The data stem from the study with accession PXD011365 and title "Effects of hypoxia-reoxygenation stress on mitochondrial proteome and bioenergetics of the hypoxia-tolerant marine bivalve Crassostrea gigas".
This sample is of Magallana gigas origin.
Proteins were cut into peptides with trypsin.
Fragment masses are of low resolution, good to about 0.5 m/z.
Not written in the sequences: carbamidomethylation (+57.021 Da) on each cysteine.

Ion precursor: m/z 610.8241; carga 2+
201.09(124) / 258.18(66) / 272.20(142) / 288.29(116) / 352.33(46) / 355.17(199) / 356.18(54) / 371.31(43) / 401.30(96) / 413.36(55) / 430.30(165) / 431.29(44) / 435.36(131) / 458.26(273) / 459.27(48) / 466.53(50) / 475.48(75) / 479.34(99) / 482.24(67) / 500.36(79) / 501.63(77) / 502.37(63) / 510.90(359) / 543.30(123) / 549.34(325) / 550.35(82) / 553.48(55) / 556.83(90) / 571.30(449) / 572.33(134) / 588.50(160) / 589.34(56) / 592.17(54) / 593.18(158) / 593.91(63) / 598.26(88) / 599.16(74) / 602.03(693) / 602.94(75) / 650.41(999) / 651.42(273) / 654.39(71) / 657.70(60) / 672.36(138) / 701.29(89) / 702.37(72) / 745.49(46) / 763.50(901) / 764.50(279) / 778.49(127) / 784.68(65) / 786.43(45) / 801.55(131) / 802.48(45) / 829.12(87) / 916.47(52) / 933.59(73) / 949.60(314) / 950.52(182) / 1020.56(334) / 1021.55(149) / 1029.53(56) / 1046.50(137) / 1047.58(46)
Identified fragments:
201.09: b2
272.20: b3
288.29: y2
430.30: a4
435.36: y3
458.26: b4
459.27: b4 13C
475.48: y7^2
510.90: y8^2
543.30: a5
549.34: y4
550.35: y4 13C
571.30: b5
572.33: b5 13C
602.03: p-H2O^2
650.41: y5
651.42: y5 13C
654.39: b6-H2O
672.36: b6
745.49: y6-H2O
763.50: y6
764.50: y6 13C
786.43: b7
916.47: b8-NH3
933.59: b8
949.60: y7
950.52: y7 13C
1020.56: y8
1021.55: y8 13C
1029.53: b9-NH3
1046.50: b9
1047.58: b9 13C
Peptide: AEAWLTNFLR 0.99
PTMs: none; Theoretical neutral mass: 1219.6350 Da; Mass error: -1.1 ppm; Matched intensity: 74%; Bond coverage: 8 of 9; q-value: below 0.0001; Precursor neutral mass: 1219.634 Da